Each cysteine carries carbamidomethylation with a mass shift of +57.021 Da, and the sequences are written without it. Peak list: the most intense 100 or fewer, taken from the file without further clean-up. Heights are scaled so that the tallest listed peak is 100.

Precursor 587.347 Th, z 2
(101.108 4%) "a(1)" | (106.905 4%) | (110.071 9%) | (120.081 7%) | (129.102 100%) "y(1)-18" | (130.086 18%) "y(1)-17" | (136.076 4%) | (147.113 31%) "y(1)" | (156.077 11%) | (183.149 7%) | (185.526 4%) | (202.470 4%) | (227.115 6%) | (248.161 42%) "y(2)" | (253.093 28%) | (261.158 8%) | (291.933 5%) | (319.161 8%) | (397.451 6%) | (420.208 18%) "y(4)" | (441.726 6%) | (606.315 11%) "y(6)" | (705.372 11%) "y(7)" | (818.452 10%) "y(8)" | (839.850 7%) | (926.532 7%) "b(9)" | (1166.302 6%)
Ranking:
- KVQIVSVGDTK [99%]
Modifications: none | Share of listed intensity explained: 66% | Cleavages seen: 6 of 10 | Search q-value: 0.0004 | Observed mass: 1172.679 Da

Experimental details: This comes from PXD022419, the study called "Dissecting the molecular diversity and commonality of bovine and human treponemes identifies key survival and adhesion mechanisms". Experimental condition: organism: Treponema pedis; material: cell pellet. The proteins had been digested by trypsin. Instrument: Q Exactive.